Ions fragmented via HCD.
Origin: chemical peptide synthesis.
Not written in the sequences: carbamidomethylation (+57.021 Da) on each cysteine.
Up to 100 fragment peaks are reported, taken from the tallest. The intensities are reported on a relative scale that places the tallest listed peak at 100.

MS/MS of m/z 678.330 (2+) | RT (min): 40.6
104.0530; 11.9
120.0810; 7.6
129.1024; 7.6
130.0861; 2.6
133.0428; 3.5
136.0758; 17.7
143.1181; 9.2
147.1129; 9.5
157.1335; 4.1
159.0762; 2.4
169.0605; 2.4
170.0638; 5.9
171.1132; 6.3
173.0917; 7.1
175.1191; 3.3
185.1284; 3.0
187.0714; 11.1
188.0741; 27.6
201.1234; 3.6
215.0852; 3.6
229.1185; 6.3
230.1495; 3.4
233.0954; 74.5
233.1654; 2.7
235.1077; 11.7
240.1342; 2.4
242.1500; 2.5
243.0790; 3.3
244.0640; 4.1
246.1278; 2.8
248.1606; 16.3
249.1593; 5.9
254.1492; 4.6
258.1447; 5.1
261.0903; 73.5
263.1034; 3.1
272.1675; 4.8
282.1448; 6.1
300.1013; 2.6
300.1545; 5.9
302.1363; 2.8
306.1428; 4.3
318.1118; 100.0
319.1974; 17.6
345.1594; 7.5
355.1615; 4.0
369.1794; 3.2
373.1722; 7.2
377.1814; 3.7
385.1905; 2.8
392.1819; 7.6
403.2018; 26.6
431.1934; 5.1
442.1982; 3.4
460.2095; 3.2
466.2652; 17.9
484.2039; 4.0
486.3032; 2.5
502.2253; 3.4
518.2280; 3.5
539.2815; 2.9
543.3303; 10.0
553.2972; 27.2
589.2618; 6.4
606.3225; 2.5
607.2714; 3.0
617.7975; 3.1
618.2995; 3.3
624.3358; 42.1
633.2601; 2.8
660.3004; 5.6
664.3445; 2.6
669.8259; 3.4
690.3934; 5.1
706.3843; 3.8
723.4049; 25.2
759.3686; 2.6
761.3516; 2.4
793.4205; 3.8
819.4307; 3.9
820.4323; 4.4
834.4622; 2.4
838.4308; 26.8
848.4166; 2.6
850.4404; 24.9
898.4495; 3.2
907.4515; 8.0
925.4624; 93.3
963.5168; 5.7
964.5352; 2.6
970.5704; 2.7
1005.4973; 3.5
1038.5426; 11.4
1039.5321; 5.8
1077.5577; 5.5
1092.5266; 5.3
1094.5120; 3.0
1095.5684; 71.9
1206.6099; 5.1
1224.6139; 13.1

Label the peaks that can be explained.
y1 +K 147.1129, y2 +T 248.1606, y3 +A 319.1974, y4 +F 466.2652, y5 +S 553.2972, y6 +A 624.3358, y7 +V 723.4049, y8 +D 838.4308, y9 +S 925.4624, y10 +L 1038.5426, y11 +G 1095.5684, y12 +E 1224.6139, b2 +ME 261.0903, b3 +G 318.1118, b4 +L 431.1934, b5 +S 518.2280, b6 +D 633.2601, y1-H2O 129.1024, y1-NH3 130.0861, y2-H2O 230.1495, y6-H2O 606.3225, y7-NH3 706.3843, y9-H2O 907.4515, y11-H2O 1077.5577, y11-H2O^2 539.2815, y12-H2O 1206.6099, b2-H2O 243.0790, b3-H2O 300.1013, a2 233.0954, a4 403.2018, internal GL-CO 143.1181, internal AS 159.0762, internal EG-H2O 169.0605, internal GL 171.1132, internal AT 173.0917, internal EG 187.0714, internal LS 201.1234, internal SF 235.1077, internal GLS-H2O 240.1342, internal GLS 258.1447, internal EGL-H2O 282.1448, internal EGL 300.1545, internal SDV 302.1363, internal ASF 306.1428, internal GLSD 373.1722, internal ASFA 377.1814, M immonium 104.0530, F immonium 120.0810

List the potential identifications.
1. MEGLSDVASFATK (0.99)

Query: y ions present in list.
y1, y2, y3, y4, y5, y6, y7, y8, y9, y10, y11 and y12.